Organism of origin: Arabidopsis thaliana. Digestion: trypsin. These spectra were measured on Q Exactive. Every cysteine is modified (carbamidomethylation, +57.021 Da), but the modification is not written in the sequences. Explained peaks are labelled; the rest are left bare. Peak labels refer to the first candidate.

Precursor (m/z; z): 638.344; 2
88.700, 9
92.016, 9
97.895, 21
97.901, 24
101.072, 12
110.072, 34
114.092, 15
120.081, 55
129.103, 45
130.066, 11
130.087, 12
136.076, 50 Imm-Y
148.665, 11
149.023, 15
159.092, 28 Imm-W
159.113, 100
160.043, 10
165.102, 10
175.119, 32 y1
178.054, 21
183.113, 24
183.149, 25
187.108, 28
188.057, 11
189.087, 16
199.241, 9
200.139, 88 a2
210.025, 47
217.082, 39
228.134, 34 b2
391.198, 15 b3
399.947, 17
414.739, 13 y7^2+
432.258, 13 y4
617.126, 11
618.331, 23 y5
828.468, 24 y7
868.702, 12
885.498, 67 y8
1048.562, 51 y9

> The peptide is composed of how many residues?
It contains 11 residues.

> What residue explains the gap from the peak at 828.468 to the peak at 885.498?
The gap comes to 57.030. The residue that fits is glycine (G), residue mass 57.021.

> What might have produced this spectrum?
NLYGPIWGLSR, confident, 99%

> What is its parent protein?
Endoglucanase 6 (At1g64390, Q42059), residues 569 to 579; number of other genes with the same peptide: 3.

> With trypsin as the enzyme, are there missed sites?
No site was missed.

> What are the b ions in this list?
b2 and b3.

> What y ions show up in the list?
y1, y4, y5, y7, y8 and y9.